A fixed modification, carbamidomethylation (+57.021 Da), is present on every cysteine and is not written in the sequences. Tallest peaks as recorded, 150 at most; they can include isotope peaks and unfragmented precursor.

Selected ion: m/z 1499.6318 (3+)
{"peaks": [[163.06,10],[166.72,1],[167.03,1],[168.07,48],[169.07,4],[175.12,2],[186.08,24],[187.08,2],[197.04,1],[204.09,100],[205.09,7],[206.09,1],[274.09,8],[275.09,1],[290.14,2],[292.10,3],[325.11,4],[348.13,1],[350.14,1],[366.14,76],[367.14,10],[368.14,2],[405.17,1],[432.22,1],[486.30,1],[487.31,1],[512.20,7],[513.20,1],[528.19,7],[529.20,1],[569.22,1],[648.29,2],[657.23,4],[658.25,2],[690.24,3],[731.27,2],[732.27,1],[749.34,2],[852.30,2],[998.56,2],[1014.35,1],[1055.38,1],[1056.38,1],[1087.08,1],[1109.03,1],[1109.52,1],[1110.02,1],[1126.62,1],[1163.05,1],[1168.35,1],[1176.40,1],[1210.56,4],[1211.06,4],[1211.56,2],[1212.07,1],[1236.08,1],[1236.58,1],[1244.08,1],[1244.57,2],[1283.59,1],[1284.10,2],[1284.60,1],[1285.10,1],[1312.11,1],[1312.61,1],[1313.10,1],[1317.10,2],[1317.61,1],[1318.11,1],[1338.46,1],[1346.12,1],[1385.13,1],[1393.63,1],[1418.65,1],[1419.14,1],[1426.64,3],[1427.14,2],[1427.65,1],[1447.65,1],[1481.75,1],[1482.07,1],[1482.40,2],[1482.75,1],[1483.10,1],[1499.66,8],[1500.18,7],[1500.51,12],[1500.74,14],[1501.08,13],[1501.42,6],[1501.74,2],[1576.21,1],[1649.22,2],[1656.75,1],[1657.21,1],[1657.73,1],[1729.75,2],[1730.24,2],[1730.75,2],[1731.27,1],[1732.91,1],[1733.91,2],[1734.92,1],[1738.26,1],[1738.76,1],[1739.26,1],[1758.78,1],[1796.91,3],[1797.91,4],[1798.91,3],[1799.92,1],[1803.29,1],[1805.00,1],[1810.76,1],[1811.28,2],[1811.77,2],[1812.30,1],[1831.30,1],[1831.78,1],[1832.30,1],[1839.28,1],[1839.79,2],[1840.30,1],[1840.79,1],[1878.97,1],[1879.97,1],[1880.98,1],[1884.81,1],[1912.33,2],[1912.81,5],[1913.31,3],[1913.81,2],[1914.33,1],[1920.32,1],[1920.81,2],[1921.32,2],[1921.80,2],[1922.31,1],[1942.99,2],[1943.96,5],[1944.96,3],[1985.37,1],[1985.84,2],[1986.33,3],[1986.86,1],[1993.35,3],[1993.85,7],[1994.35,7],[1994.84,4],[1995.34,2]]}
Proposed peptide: SLGSGGSVSQLFSNFTGSVDDR with an N-glycan of about 2280 Da, composition not settled, probability 90%
Measured neutral mass: 4495.874 Da
Annotation: 168.07 [HexNAc-2H2O oxonium], 169.07 [HexNAc-2H2O oxonium isotope], 175.12 [y1], 186.08 [HexNAc-H2O oxonium], 187.08 [HexNAc-H2O oxonium isotope], 204.09 [HexNAc oxonium], 205.09 [HexNAc oxonium isotope], 206.09 [HexNAc oxonium 2nd isotope], 290.14 [y2], 366.14 [HexHexNAc oxonium], 367.14 [HexHexNAc oxonium isotope], 368.14 [HexHexNAc oxonium 2nd isotope], 512.20 [HexHexNAcFuc oxonium], 513.20 [HexHexNAcFuc oxonium isotope], 528.19 [Hex2HexNAc oxonium], 529.20 [Hex2HexNAc oxonium isotope], 648.29 [y6], 749.34 [y7], 1210.56 [Y1++], 1211.06 [Y1++ isotope], 1211.56 [Y1++ 2nd isotope], 1212.07 [Y1++ 3rd isotope], 1312.11 [Y2++], 1312.61 [Y2++ isotope], 1313.10 [Y2++ 2nd isotope]

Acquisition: Protease used: trypsin. Fragmentation was carried out by HCD.